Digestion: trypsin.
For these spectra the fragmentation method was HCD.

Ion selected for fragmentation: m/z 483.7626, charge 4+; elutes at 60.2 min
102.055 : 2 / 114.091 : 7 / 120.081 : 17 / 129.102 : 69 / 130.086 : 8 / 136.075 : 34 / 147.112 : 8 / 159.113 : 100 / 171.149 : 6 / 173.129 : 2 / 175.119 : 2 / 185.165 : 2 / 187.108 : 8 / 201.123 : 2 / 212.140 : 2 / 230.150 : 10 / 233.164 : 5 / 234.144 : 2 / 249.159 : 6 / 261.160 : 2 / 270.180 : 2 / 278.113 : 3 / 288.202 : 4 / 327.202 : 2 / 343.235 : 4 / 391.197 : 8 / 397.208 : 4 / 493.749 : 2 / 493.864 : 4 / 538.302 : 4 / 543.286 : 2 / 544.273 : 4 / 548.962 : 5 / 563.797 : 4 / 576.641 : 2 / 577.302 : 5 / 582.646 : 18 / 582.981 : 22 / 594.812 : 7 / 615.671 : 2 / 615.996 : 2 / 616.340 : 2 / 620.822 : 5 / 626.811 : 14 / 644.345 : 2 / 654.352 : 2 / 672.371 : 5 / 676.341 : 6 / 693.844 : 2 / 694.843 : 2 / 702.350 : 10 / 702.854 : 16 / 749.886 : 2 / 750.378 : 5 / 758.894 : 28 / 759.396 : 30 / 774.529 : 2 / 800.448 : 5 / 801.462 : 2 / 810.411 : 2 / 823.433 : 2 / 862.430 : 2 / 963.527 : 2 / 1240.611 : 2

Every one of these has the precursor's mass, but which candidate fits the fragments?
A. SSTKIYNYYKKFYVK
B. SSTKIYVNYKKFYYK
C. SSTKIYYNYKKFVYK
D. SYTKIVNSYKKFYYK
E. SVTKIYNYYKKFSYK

Which one? E, SVTKIYNYYKKFSYK. In terms of matched b and y ions, the counts are 2 for A, 3 for B, 2 for C, 4 for D and 13 for E.

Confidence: 99%
Fragment matches:
- 159.11: a2+
- 129.10: y1-H2O+
- 136.08: Y immonium
- 759.40: y11++ M+1
- 758.89: y11++
- 582.98: y13+++ M+1
- 582.65: y13+++
- 120.08: F immonium
- 702.85: y10++ M+1
- 230.15: TK internal
- 702.35: y10++
- 391.20: IYN internal
- 130.09: y1-NH3+
- 147.11: y1+
- 187.11: b2+
- 750.38: y11-NH3++
- 548.96: y12+++
- 620.82: y9++
- 672.37: y5+
- 397.21: y3+
- 563.80: y8++
- 343.24: TKI internal
- 544.27: y4+
- 278.11: YN internal
- 963.53: y7+
- 749.89: y11-H2O++
- 201.12: VT internal
- 173.13: VT-CO internal
- 693.84: y10-NH3++
- 615.67: y14+++
- 654.35: y5-H2O+
- 212.14: TK-H2O internal